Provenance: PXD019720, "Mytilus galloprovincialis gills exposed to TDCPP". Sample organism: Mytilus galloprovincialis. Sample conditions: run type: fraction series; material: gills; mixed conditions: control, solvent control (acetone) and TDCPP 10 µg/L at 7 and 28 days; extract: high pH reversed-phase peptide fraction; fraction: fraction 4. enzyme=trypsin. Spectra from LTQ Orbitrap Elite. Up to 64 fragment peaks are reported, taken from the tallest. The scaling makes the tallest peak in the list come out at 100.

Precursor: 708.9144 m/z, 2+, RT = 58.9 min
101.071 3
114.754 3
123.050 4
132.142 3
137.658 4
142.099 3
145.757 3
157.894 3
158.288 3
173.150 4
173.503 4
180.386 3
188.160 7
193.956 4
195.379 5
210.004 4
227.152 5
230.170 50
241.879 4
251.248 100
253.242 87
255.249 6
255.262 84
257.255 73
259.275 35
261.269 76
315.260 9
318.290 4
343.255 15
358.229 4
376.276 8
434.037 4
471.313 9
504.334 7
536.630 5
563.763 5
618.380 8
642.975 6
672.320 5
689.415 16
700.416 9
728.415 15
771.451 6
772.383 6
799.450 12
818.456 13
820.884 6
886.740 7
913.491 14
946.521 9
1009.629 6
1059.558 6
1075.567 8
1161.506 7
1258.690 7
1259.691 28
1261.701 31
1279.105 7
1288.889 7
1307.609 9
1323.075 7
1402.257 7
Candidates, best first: {"[TMT6plex]-LQQEANQK[TMT6plex]": "highly likely, 90%"}
Modified residues: a TMT 6/10/11-plex tag on the N-terminus and a TMT 6/10/11-plex tag on K8 | Chemical formula: C55[13C]8H107N15[15N]2O19 | Calculated mass: 1415.8138 Da | Precursor error: +0.3 ppm | Bond coverage: 7 of 7 | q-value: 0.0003 | Observed mass: 1415.814 Da
Peak identities: tag ion = 230.170 | y(4) = 689.415 | b(1) = 343.255 | b(4) = 728.415 | b(6) = 913.491 | y(5) = 818.456 | b(5) = 799.450 | b(2) = 471.313 | y(6) = 946.521 | a(4) = 700.416 | a(1) = 315.260 | y(1) = 376.276 | y(3) = 618.380 | y(2) = 504.334 | immonium Q = 101.071